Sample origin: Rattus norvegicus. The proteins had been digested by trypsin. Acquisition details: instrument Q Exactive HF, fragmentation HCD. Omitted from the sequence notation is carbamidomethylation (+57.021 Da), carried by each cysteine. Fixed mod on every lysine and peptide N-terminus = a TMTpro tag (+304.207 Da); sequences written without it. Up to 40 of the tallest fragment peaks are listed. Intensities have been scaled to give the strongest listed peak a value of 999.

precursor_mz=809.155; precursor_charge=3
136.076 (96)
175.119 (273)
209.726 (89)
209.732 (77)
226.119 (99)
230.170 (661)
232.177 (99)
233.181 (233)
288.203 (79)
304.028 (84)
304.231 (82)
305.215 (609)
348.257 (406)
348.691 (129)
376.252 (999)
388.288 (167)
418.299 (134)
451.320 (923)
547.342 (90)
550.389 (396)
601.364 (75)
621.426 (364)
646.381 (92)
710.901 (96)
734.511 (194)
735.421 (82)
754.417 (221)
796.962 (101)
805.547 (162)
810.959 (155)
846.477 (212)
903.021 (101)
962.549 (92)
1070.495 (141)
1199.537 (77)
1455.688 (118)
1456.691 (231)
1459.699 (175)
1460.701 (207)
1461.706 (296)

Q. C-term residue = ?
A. Lysine, symbol K.

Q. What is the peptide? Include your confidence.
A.
1. APQEKEESLALAVK [99%]

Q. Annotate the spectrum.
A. 226.12 [internal PQ]; 305.22 [intact tag]; 348.26 [a1]; 376.25 [b1]; 451.32 [y1]; 550.39 [y2]; 601.36 [b3]; 621.43 [y3]; 646.38 [b6^2+]; 710.90 [b7^2+]; 734.51 [y4]; 754.42 [b8^2+]; 805.55 [y5]; 810.96 [b9^2+]; 846.48 [b10^2+]; 903.02 [b11^2+]